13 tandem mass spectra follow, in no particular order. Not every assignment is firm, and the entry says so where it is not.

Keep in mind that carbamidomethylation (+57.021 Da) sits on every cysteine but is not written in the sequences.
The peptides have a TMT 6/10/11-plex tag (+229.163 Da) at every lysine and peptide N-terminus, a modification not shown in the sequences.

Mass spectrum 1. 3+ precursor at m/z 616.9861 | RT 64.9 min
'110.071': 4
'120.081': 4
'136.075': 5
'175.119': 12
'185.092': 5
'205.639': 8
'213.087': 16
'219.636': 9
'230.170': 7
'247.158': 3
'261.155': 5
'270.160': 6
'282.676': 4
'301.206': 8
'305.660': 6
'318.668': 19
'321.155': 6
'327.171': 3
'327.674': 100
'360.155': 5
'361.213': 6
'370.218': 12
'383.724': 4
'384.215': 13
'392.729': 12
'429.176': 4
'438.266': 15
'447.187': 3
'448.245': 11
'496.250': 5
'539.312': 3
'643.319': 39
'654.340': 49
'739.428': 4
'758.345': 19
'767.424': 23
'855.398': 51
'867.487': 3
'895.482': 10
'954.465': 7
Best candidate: unidentified

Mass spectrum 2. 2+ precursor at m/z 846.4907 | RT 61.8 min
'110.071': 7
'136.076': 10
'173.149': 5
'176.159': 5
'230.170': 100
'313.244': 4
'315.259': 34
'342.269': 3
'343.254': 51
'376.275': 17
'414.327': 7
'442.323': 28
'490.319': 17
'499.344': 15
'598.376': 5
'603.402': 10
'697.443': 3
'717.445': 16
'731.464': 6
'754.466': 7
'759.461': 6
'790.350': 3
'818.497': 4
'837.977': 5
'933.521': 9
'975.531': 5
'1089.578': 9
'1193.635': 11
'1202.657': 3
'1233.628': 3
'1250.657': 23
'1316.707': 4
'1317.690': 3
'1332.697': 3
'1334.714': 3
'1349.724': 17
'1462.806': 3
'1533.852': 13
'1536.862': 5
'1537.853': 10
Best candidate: LNWWYPINK (less likely, 30%)
Fragment assignments: {"immonium Y": 136.076, "whole tag": 230.170, "a1": 315.259, "b1": 343.254, "y1": 376.275, "y2": 490.319, "y3": 603.402, "precursor-NH3²⁺": 837.977, "b6": 1089.578, "b7": 1202.657, "b8": 1316.707, "y8-NH3": 1332.697, "y8": 1349.724}

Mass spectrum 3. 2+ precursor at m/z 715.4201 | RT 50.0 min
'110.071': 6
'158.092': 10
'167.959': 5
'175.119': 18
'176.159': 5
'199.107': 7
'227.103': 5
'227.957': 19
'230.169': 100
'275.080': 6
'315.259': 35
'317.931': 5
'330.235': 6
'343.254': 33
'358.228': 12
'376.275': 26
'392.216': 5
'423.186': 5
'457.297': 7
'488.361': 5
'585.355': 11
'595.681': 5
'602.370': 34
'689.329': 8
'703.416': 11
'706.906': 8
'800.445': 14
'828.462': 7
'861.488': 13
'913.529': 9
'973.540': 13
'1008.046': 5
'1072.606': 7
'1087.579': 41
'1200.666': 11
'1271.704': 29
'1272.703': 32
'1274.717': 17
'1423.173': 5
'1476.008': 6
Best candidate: QVQSQLQTLR (highly likely, 90%)
Share of listed intensity explained: 36%
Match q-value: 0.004
Order not shown by the fragments: S4-Q5, Q7-L9
Fragment assignments: {"y1-NH3": 158.092, "y1": 175.119, "whole tag": 230.169, "a1": 330.235, "b1": 358.228, "b2": 457.297, "b3": 585.355, "precursor-NH3²⁺": 706.906, "b5": 800.445, "y7-NH3": 828.462, "b6": 913.529, "y8": 973.540, "y9": 1072.606}

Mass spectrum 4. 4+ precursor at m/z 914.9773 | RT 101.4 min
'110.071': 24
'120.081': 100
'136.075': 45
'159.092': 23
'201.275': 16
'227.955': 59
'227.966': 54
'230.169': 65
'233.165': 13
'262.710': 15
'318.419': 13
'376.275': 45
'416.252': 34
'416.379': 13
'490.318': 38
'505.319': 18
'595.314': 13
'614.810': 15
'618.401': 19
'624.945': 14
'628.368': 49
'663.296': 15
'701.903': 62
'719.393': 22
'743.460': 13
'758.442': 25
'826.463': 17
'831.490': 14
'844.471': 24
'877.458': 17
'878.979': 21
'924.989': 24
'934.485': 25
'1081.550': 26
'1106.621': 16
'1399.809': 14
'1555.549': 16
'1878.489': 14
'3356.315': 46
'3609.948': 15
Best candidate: EKDPDVIFLGDCIFETVQDTEAWNK (highly likely, 90%)
Share of listed intensity explained: 43%
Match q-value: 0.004
Order not shown by the fragments: E1-D3, P4-I7, G10-D11, C12-W23
Fragment assignments: {"immonium F": 120.081, "immonium W": 159.092, "whole tag": 230.169, "y1": 376.275, "b3²⁺": 416.252, "y2": 490.318, "b7²⁺": 628.368, "b8²⁺": 701.903, "b9²⁺": 758.442, "b3": 831.490, "b11²⁺": 844.471}

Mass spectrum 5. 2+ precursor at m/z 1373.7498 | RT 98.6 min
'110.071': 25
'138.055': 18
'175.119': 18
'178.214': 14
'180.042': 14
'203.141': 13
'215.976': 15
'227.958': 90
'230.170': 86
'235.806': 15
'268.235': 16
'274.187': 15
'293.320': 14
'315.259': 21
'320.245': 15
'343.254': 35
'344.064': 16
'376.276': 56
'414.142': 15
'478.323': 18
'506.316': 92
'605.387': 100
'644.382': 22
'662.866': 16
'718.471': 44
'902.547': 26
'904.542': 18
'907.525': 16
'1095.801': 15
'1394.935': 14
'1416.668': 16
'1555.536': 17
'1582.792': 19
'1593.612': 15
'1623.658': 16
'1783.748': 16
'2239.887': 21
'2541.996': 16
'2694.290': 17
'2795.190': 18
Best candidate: unassigned

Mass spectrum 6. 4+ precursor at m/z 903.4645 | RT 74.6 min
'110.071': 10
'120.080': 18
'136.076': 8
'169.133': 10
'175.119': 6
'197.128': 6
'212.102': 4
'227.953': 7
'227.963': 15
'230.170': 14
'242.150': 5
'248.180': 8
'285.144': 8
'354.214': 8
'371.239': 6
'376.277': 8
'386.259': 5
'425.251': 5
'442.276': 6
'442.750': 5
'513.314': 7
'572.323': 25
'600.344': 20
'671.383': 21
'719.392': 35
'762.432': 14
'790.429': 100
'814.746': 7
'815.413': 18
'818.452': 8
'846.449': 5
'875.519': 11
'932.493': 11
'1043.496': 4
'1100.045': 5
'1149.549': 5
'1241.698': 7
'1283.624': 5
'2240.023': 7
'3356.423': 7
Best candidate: unknown

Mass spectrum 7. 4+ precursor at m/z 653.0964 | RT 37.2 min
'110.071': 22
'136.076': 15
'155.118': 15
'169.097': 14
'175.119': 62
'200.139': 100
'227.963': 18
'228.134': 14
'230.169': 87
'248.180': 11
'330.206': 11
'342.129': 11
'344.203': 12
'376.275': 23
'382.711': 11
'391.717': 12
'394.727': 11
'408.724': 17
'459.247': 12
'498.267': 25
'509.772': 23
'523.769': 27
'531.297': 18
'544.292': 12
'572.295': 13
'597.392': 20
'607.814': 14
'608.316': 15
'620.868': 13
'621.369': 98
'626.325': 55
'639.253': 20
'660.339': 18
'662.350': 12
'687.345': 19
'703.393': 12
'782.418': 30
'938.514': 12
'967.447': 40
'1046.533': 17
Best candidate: TAEETEPAAKPEDQPPERR (about even, 55%)
Fragment assignments: {"y1": 175.119, "whole tag": 230.169, "y6-H2O²⁺": 382.711, "y6²⁺": 391.717, "b3": 531.297, "b4": 660.339, "y6": 782.418}

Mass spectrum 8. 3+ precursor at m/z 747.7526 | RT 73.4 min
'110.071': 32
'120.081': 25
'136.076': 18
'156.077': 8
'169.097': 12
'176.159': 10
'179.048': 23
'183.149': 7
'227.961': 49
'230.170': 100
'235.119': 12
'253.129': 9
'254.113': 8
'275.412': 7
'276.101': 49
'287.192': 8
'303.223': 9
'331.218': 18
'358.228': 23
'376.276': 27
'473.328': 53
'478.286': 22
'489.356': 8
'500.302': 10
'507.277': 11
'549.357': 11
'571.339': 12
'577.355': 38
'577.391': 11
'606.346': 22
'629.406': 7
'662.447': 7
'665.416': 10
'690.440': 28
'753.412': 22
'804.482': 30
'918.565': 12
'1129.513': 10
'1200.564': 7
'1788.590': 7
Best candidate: no reliable match

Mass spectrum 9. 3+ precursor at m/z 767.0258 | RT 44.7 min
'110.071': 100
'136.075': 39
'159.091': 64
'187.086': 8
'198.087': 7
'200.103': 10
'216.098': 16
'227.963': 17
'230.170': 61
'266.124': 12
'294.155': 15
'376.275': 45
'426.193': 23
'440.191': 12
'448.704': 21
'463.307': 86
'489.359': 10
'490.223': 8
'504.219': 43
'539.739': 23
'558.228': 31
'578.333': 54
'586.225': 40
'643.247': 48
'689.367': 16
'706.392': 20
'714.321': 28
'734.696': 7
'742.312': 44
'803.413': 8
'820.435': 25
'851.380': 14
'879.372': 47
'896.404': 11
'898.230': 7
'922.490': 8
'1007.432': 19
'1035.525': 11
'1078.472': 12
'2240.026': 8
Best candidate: unknown

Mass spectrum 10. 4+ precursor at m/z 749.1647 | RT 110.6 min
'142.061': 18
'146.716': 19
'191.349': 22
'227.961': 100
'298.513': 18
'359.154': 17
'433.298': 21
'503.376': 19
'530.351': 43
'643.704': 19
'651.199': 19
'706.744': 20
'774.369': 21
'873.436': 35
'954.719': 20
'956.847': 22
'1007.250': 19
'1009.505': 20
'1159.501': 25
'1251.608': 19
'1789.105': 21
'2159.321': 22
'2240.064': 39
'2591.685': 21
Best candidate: MYSYVTQELVDVVNANLPVVPGK (about even, 60%)
Fragment assignments: {"y2": 433.298, "y3": 530.351, "b4": 774.369, "b5": 873.436}

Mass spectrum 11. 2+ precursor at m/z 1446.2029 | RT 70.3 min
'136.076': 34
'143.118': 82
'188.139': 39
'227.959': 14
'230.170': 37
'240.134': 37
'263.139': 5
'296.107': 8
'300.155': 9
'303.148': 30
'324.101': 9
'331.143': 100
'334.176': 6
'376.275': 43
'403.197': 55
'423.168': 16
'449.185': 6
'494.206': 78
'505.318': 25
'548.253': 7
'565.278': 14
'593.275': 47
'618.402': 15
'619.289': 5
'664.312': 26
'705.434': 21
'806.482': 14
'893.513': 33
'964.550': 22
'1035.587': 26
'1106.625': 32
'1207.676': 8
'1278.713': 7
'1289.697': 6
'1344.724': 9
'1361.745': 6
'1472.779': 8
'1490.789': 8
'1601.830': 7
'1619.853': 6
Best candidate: unassigned

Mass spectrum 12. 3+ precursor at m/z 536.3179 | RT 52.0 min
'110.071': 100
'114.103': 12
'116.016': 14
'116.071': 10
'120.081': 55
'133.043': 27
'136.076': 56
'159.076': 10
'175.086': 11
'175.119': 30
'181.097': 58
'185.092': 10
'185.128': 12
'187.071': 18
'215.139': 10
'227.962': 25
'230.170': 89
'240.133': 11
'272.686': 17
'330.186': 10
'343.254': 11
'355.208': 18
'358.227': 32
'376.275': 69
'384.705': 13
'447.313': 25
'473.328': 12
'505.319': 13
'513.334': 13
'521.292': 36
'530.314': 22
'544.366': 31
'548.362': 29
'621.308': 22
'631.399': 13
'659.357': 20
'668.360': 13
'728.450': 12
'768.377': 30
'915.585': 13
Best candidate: QFLPNFSAPK (about even, 60%)
Fragment assignments: {"immonium F": 120.081, "whole tag": 230.170, "y3²⁺": 272.686, "b1": 358.227, "y1": 376.275, "y2": 473.328, "precursor-H2O³⁺": 530.314, "y3": 544.366, "y4": 631.399}

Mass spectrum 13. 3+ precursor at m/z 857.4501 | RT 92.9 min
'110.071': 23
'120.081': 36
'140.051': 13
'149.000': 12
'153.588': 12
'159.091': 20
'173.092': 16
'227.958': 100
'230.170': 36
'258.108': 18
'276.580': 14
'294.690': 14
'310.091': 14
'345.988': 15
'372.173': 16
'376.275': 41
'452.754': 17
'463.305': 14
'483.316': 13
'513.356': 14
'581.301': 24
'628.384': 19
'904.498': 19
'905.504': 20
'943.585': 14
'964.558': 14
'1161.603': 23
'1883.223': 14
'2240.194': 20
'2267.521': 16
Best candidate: unassigned

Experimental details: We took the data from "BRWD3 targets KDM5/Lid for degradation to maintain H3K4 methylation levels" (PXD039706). The specimen is from Drosophila melanogaster. Sample conditions: material: embryos; time: 18-24 h after egg laying; extract: anti-HA immunoprecipitation; mixed conditions: BRWD3-HA IP and Oregon-R control IP, 3 replicates each. Peptides were generated by digestion with trypsin. The instrument was Orbitrap Fusion, and the fragmentation method was HCD.